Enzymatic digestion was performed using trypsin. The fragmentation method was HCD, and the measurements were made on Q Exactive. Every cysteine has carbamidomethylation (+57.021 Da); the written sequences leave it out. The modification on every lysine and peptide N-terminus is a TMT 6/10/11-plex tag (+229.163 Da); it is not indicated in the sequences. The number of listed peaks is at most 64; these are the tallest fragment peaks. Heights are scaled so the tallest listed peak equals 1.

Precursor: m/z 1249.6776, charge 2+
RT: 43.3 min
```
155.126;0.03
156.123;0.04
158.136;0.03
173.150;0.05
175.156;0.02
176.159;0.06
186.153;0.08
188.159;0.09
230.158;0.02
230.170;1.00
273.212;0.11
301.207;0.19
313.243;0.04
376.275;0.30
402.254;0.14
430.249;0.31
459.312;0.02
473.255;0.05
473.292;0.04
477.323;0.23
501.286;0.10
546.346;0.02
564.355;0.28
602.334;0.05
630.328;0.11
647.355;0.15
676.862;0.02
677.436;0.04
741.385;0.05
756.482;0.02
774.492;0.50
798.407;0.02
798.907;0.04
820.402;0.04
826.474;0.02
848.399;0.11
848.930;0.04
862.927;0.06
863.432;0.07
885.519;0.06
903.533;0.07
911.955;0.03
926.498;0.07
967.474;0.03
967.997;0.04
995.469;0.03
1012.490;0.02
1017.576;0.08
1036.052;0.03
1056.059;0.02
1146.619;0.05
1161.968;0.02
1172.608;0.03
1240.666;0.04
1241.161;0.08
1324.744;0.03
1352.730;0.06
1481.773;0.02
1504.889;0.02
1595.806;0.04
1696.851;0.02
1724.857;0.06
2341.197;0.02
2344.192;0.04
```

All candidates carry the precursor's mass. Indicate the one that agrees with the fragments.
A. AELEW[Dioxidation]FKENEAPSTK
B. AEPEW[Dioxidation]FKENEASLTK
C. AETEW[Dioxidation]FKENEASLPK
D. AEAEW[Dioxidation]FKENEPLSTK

Candidate D, AEAEW[Dioxidation]FKENEPLSTK. How many b and y ions does each candidate match? 6 for A, 5 for B, 3 for C and 23 for D.

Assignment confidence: 90%
Peak labels:
- intact tag, 230.170
- a1, 273.212
- b1, 301.207
- y1, 376.275
- a2, 402.254
- b2, 430.249
- y2-H2O, 459.312
- a3, 473.292
- y2, 477.323
- b3, 501.286
- y3-H2O, 546.346
- y3, 564.355
- a4, 602.334
- b4, 630.328
- b7++, 676.862
- y4, 677.436
- b8++, 741.385
- y5-H2O, 756.482
- y5, 774.492
- b9++, 798.407
- a5, 820.402
- b5, 848.399
- b10++, 862.927
- b10++ isotope, 863.432
- y6-H2O, 885.519
- y6, 903.533
- y11-NH3++, 926.498
- a6, 967.474
- b12++, 967.997
- b6, 995.469
- y7, 1017.576
- y8, 1146.619
- prec-H2O++, 1240.666
- prec-NH3++, 1241.161
- b7, 1352.730
- b8, 1481.773
- b9, 1595.806
- a10, 1696.851
- b10, 1724.857